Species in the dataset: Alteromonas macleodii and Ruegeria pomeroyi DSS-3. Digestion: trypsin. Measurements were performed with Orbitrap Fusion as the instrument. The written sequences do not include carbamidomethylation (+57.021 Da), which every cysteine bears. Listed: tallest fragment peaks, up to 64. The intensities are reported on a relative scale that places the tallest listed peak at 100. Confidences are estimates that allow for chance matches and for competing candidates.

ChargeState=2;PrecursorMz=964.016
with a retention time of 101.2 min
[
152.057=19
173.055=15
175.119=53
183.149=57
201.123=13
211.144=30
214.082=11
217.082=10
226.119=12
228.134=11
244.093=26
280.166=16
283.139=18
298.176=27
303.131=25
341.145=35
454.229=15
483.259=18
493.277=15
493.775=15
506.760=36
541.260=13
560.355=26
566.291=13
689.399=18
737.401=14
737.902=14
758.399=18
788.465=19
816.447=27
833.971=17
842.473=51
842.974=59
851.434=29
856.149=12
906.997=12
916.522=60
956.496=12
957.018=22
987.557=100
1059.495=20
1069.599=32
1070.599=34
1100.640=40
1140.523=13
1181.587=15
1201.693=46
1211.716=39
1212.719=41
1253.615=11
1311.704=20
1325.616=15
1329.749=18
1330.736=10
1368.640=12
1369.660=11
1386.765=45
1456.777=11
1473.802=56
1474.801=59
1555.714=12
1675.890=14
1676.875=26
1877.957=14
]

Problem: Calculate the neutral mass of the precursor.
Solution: 1926.017 Da, found by subtracting 1.00728 from the m/z and multiplying the difference by 2.

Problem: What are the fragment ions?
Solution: 173.055 (b2); 175.119 (y1); 183.149 (int. PI-CO); 201.123 (int. IS); 211.144 (int. PI); 226.119 (int. GAP); 228.134 (int. GAV); 244.093 (b3); 280.166 (int. PIS-H2O); 298.176 (int. PIS); 341.145 (b4); 454.229 (b5); 483.259 (int. PISGQ); 541.260 (b6); 560.355 (y5); 689.399 (y6); 737.401 (y15++); 737.902 (y15++ isotope); 788.465 (y7); 842.473 (y17++); 842.974 (y17++ isotope); 916.522 (y9); 987.557 (y10); 1100.640 (y11); 1201.693 (y12); 1329.749 (y13); 1386.765 (y14); 1456.777 (y15-NH3); 1473.802 (y15); 1474.801 (y15 isotope)

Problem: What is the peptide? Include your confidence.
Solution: DGAPISGQTIAGAVEGSLKR
Chance of being right: 99%

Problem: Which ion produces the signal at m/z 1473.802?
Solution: The signal at m/z 1473.802 is annotated y15: the last 15 residues (SGQTIAGAVEGSLKR), charge 1+.

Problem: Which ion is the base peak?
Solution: m/z 987.557: y10, the last 10 residues (AGAVEGSLKR), charge 1+.